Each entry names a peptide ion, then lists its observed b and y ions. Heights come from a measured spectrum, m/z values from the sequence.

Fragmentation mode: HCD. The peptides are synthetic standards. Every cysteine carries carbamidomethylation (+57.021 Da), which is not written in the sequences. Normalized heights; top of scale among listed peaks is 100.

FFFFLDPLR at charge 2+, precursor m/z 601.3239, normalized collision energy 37
175.119[21] (y1),
295.144[31] (b2),
385.256[100] (y3),
613.367[9] (y5),
760.435[27] (y6),
907.504[34] (y7)

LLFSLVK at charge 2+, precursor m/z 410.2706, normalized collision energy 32
147.113[24] (y1),
227.175[20] (b2),
246.181[37] (y2),
359.265[12] (y3),
446.297[26] (y4),
461.276[5] (b4),
593.366[100] (y5),
706.450[37] (y6)

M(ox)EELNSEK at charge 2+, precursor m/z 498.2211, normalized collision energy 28
147.113[51] (y1),
277.085[41] (b2),
363.187[13] (y3),
406.128[42] (b3),
477.230[46] (y4),
590.314[74] (y5),
719.357[100] (y6),
848.400[40] (y7)

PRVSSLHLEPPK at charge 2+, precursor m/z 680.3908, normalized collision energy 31
147.113[5] (y1),
244.166[20] (y2),
254.161[2] (b2),
341.218[100] (y3),
389.222[12] (b7²⁺),
440.262[1] (b4),
445.764[4] (b8²⁺),
470.261[3] (y4),
510.285[12] (b9²⁺),
527.294[1] (b5),
558.812[19] (b10²⁺),
583.345[2] (y5),
607.338[1] (b11²⁺),
640.378[5] (b6),
720.404[2] (y6),
777.437[8] (b7),
890.521[10] (b8),
1007.552[1] (y9),
1019.563[79] (b9),
1106.620[1] (y10),
1116.616[1] (b10)

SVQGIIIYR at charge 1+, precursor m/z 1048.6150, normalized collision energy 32
175.119[70] (y1),
187.108[5] (b2),
315.166[18] (b3),
338.182[19] (y2),
372.188[100] (b4),
451.266[13] (y3),
485.272[88] (b5),
564.350[14] (y4),
598.356[48] (b6),
677.434[5] (y5),
711.440[12] (b7),
734.456[10] (y6),
874.503[5] (b8)

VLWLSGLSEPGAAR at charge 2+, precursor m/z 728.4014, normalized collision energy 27
175.119[2] (y1),
213.160[11] (b2),
246.156[3] (y2),
317.193[1] (y3),
399.239[43] (b3),
471.267[34] (y5),
472.743[1] (y10²⁺),
512.323[11] (b4),
599.355[5] (b5),
600.310[12] (y6),
622.325[18] (y12²⁺),
656.377[7] (b6),
678.867[2] (y13²⁺),
687.342[40] (y7),
769.461[5] (b7),
800.426[13] (y8),
856.493[2] (b8),
857.448[49] (y9),
944.480[100] (y10),
985.535[1] (b9),
1057.564[37] (y11),
1243.643[16] (y12)

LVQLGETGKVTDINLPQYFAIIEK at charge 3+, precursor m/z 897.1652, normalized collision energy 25
147.113[6] (y1),
213.160[7] (b2),
276.155[6] (y2),
341.218[30] (b3),
389.239[7] (y3),
454.302[10] (b4),
502.324[3] (y4),
511.324[4] (b5),
554.805[64] (y9²⁺),
573.361[3] (y5),
611.348[8] (y10²⁺),
621.340[18] (b12²⁺),
640.366[4] (b6),
677.882[10] (b13²⁺),
734.904[26] (b14²⁺),
741.414[3] (b7),
791.446[22] (b15²⁺),
1011.551[3] (y8),
1025.565[5] (y18²⁺),
1025.599[5] (b10),
1094.586[4] (b20²⁺),
1108.604[100] (y9),
1118.597[20] (y20²⁺),
1175.139[11] (y21²⁺),
1221.688[5] (y10),
1239.168[4] (y22²⁺),
1241.674[11] (b12),
1335.731[7] (y11),
1354.758[3] (b13),
1468.801[6] (b14),
1581.885[11] (b15)

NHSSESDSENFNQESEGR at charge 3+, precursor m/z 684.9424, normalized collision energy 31
175.119[16] (y1),
232.140[40] (y2),
252.109[42] (b2),
361.183[16] (y3),
448.215[82] (y4),
555.216[26] (b5),
577.258[61] (y5),
642.248[16] (b6),
705.316[52] (y6),
757.275[37] (b7),
819.359[100] (y7),
844.307[24] (b8),
966.428[35] (y8),
973.349[43] (b9),
1080.470[24] (y9),
1087.392[45] (b10)

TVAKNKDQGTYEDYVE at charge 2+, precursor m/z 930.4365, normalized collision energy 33
148.060[12] (y1),
201.123[70] (b2),
247.129[31] (y2),
272.160[14] (b3),
400.255[5] (b4),
410.192[4] (y3),
514.298[12] (b5),
522.278[3] (b10²⁺),
603.809[5] (b11²⁺),
642.393[8] (b6),
668.331[13] (b12²⁺),
725.844[100] (b13²⁺),
757.420[13] (b7),
807.376[18] (b14²⁺),
830.378[4] (y14²⁺),
856.910[4] (b15²⁺),
885.479[11] (b8),
942.500[5] (b9),
1043.548[13] (b10),
1103.453[2] (y9),
1206.611[6] (b11),
1335.654[7] (b12),
1346.575[2] (y11),
1450.681[11] (b13),
1460.618[3] (y12),
1613.744[3] (b14),
1659.750[2] (y14)

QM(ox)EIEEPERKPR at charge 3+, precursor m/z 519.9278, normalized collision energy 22
276.101[7] (b2),
278.688[3] (y4²⁺),
343.209[2] (y5²⁺),
391.735[30] (y6²⁺),
405.144[3] (b3),
456.257[32] (y7²⁺),
520.778[100] (y8²⁺),
577.320[36] (y9²⁺),
641.841[76] (y10²⁺),
647.271[3] (b5),
715.359[6] (y11²⁺),
776.313[3] (b6)

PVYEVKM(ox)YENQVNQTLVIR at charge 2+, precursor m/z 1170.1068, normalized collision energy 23
175.119[86] (y1),
288.203[60] (y2),
360.192[9] (b3),
387.271[44] (y3),
489.234[61] (b4),
500.355[30] (y4),
588.303[100] (b5),
601.403[48] (y5),
716.398[65] (b6),
729.462[29] (y6),
843.505[90] (y7),
863.433[39] (b7),
876.459[26] (y14²⁺),
925.993[44] (y15²⁺),
942.573[38] (y8),
990.515[31] (y16²⁺),
1026.496[38] (b8),
1026.509[38] (b17²⁺),
1070.632[19] (y9),
1072.046[42] (y17²⁺),
1155.539[62] (b9),
1184.675[82] (y10),
1269.582[15] (b10),
1313.717[39] (y11),
1397.641[22] (b11),
1476.781[42] (y12),
1496.709[46] (b12),
1610.752[16] (b13),
1623.816[62] (y13),
1738.811[24] (b14),
1751.911[38] (y14),
1952.942[24] (b16)